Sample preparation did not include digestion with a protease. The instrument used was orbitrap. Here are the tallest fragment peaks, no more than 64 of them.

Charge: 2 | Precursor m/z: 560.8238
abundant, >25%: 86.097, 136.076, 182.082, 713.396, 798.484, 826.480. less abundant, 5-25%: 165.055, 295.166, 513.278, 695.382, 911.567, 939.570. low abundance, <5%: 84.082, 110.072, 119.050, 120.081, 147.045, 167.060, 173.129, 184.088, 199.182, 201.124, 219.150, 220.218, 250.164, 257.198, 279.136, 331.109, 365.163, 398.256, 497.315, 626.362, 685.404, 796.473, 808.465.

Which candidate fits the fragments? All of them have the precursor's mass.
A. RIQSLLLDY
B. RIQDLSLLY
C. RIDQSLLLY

Choose B, RIQDLSLLY. The matched b and y ions number 3 for A, 8 for B and 6 for C.

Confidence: 0.99
Peak assignments:
L/I immonium	86.10
Y immonium	136.08
internal LS-CO	173.13
y1	182.08
internal LS	201.12
y2	295.17
b3	398.26
b4	513.28
b5	626.36
a6	685.40
b6-H2O	695.38
b6	713.40
a7	798.48
b7-H2O	808.47
b7	826.48
a8	911.57
b8	939.57